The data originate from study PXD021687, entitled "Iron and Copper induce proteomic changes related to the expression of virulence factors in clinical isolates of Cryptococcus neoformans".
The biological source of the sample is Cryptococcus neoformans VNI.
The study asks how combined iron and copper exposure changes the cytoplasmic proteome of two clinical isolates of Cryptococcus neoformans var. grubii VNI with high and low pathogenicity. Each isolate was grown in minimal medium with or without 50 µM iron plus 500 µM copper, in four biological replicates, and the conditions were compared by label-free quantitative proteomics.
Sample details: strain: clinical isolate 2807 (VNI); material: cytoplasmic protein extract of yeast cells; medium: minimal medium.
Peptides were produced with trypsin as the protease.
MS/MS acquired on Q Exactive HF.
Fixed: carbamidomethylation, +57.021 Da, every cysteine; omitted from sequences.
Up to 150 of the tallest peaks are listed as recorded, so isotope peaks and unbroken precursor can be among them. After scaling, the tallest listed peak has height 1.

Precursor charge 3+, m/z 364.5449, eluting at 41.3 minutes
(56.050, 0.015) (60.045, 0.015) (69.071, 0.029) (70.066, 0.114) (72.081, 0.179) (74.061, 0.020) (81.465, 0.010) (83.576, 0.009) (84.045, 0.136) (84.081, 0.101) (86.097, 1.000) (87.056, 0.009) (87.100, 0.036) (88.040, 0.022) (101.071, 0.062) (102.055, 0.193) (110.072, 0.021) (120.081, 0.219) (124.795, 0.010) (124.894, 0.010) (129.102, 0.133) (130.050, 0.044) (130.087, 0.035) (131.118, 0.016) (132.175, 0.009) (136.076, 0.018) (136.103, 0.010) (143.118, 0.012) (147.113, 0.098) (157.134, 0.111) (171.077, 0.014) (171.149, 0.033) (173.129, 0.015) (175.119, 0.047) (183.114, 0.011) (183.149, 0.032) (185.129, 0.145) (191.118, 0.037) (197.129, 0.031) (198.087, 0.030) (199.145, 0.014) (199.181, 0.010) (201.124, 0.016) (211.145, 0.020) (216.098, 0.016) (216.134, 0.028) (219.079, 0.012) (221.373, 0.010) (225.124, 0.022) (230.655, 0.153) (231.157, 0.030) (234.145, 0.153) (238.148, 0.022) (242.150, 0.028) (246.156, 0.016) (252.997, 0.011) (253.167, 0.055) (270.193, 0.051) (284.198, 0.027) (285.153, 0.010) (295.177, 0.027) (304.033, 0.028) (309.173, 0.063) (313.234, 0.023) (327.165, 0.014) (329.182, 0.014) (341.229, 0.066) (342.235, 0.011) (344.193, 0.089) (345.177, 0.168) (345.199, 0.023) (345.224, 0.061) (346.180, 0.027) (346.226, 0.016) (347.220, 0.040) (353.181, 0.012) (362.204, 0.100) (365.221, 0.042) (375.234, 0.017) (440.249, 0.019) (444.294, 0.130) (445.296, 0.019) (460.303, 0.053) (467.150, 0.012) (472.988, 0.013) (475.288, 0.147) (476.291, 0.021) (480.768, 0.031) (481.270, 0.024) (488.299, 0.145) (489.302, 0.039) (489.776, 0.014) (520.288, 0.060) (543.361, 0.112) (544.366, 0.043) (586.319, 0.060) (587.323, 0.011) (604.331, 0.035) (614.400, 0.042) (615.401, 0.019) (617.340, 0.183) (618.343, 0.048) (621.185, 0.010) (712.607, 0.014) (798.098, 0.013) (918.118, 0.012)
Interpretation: IRAFELQSK
Estimated confidence: high
Modified residues: none; Calculated monoisotopic mass: 1090.6135 Da; Mass error: -0.6 ppm; Cleavages seen: 8 of 8; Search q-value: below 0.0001; Protein match: Large subunit ribosomal protein L29 (CNAG_00771, J9VF13); Taxon: Cryptococcus neoformans; Precursor neutral mass: 1090.613 Da; Order not fixed by the main ion series: none
Fragment ions:
y1: 147.11
y1^2+: 74.06
y2: 234.15
y3: 362.20
y4: 475.29
y4^2+: 238.15
y5: 604.33
y8^2+: 489.78
b2: 270.19
b3: 341.23
b4: 488.30
b5: 617.34
b5^2+: 309.17
y1-H2O: 129.10
y1-NH3: 130.09
y2-H2O: 216.13
y3-H2O: 344.19
y3-NH3: 345.18
y5-H2O: 586.32
y8-H2O^2+: 480.77
b2-NH3: 253.17
a3: 313.23
a4: 460.30
internal QS-H2O: 198.09
internal QS: 216.10
internal LQ: 242.15
internal LQS: 329.18
Imm-S: 60.05
Imm-E-H2O: 84.05
Imm-K-NH3: 84.08
Imm-L/I: 86.10
Imm-Q: 101.07
Imm-E: 102.06
Imm-F: 120.08
Imm-L/I M+1: 87.10
b3 M+1: 342.24
y3-H2O M+1: 345.20
y3-NH3 M+1: 346.18
y4 M+1: 476.29
y8-H2O^2+ M+1: 481.27
b4 M+1: 489.30
y5-H2O M+1: 587.32
b5 M+1: 618.34